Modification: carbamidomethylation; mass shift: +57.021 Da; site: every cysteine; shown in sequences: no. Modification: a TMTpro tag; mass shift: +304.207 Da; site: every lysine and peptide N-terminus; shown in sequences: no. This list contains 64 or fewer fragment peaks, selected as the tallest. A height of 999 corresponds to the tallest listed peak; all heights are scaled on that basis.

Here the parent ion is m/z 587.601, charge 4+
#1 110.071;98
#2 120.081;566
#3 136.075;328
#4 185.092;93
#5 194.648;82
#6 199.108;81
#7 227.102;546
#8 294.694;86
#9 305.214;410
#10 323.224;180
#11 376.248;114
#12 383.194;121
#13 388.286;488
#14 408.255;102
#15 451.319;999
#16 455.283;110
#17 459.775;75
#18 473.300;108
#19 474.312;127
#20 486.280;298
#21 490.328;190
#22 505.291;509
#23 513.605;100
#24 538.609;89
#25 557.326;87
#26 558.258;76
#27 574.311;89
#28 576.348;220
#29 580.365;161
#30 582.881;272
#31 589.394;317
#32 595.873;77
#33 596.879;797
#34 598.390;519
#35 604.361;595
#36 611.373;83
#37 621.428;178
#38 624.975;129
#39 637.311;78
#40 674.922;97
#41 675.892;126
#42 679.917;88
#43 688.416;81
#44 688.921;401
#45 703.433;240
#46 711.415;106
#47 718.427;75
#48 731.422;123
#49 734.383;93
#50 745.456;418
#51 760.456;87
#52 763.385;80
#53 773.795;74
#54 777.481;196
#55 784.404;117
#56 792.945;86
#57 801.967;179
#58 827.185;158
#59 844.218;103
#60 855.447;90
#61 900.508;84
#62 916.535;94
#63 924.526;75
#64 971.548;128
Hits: {"AEVVGKPSPEFFK": "secure"}
Mods: only the fixed ones; Calculated monoisotopic mass: 2346.3769 Da; Share of listed intensity explained: 59%; Source protein: Phospholysine phosphohistidine inorganic pyrophosphate phosphatase (LHPP, Q9H008); Residues: 184-196
Peak labels:
y1	451.319
y2	598.390
y3	745.456
y5	971.548
y5²⁺	486.280
b1	376.248
b2	505.291
b3	604.361
b4	703.433
b5	760.456
b6²⁺	596.879
b8²⁺	688.921
b10²⁺	801.967
b8-H2O²⁺	679.917
PS internal	185.092
PE-CO internal	199.108
PE internal	227.102
GK internal	490.328
PSPEF internal	558.258
VGK internal	589.394
imm. F	120.081
whole tag	305.214

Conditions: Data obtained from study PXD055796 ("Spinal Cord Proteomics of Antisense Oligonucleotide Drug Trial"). The origin of the sample is Homo sapiens. Conditions of this sample: run type: fraction series; material: spinal cord tissue; extract: high-pH reversed-phase peptide fraction; fraction: 23. Protein cleavage by trypsin. How were the spectra acquired? On Orbitrap Astral, using HCD.